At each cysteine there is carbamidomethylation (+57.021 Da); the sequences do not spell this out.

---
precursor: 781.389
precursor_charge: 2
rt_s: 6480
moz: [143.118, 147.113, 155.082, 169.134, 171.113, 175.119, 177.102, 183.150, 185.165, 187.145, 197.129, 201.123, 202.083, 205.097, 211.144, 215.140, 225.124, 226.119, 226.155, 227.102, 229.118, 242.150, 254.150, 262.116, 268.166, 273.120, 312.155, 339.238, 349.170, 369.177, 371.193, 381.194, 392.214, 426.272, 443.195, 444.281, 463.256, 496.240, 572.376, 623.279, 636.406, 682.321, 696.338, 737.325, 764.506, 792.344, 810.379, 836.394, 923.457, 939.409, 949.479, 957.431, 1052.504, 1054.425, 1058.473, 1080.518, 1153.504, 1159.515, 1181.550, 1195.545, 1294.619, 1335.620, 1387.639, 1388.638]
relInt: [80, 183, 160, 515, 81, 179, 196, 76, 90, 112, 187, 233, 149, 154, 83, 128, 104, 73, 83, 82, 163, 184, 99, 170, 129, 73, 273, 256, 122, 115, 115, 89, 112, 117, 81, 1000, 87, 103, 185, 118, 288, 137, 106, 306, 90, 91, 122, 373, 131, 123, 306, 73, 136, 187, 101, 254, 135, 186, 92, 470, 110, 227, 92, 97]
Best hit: LGPVDMLVNCAGTSK
P(correct): 0.99
Close rivals: none in contention
Elemental formula: C65H112N18O22S2 | Theoretical neutral mass: 1560.7640 Da | Matched intensity: 30% | Bond coverage: 11 of 14 | Protein match: 3-dehydrosphinganine reductase (Kdsr, A0A8I6AMK1) | Measured neutral mass: 1560.763 Da | Order taken from the database: L1-G2, G12-S14
Marked peaks: 1195.545 y11; 836.394 y8; 737.325 y7; 949.479 y9; 312.155 int(PVD); 1080.518 y10; 147.113 y1; 268.166 b3; 623.279 y6; 369.177 int(GPVD); 392.214 y4; 1294.619 y12; 696.338 y13^2+; 254.150 int(GPV); 463.256 y5; 443.195 int(PVDM); 171.113 b2; 143.118 a2
Probable co-eluting peptide: VEGPEEIQWFSDK (2+), giving 229.118 b2; 349.170 y3; 496.240 y4; 682.321 y5; 810.379 y6; 923.457 y7; 1052.504 y8; 1181.550 y9; 1335.620 y11

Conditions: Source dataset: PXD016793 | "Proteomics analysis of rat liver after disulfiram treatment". The sample comes from Rattus norvegicus. The sample: strain: Sprague-Dawley; material: liver; treatment: none (standard diet alone); dose: 0 mg/kg body weight; medium: standard diet; time: 12 weeks. Proteins were digested with trypsin. Instrument used: Q Exactive. Fragmentation used: HCD.